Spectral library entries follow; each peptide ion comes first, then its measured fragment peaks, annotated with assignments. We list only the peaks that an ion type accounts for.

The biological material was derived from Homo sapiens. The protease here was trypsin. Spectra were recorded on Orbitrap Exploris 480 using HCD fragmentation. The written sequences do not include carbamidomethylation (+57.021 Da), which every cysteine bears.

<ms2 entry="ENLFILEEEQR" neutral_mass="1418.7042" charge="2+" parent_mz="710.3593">
<mz_array>120.081 175.119 215.139 216.098 226.082 227.067 228.135 233.164 243.134 244.093 261.160 303.177 339.166 357.176 432.217 486.232 504.248 561.263 690.305 803.388 916.472 1063.541 1176.626</mz_array>
<intensity_array>26 11 8 7 45 5 6 12 15 79 8 17 28 37 9 10 8 30 42 100 75 67 15</intensity_array>
<label>"imm(F)" "y1" "LE-CO internal" "a2" "b2-H2O" "b2-NH3" "NL internal" "LF-CO internal" "LE internal" "b2" "LF internal" "y2" "b3-H2O" "b3" "y3" "b4-H2O" "b4" "y4" "y5" "y6" "y7" "y8" "y9"</label>
</ms2>
Confidence in the match: very high